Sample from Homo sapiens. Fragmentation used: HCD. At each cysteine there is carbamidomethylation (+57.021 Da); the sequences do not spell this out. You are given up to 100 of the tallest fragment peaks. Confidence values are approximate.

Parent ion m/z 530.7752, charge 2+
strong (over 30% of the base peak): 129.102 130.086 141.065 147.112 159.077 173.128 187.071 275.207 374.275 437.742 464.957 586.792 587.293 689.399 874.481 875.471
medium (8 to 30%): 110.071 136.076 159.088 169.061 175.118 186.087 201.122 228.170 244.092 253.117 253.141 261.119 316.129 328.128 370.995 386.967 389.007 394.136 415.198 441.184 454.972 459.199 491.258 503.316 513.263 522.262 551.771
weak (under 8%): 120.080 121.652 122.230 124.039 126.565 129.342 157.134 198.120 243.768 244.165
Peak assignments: {"y1": 147.112, "y2": 275.207, "y3": 374.275, "y4": 503.316, "y5": 689.399, "y7": 874.481, "y7 2+": 437.742, "b2": 187.071, "b3": 244.092, "y1-H2O": 129.102, "y1-NH3": 130.086, "b2-H2O": 169.061, "a2": 159.077, "parent-NH3 2+": 522.262, "int. GQ": 186.087, "int. VK": 228.170, "int. WE": 316.129, "int. WEV": 415.198}
Rank 1: GEGQWEVKK (0.99)
Mods: none
Formula: C47H73N13O15
Precursor mass error: +0.9 ppm
Explained intensity: 55%
Protein: Protein SEC13 homolog (SEC13, P55735)
Residues: 136-144
Organism: Homo sapiens
Precursor neutral mass: 1059.536 Da
Residues whose order the peaks leave open: G1-E2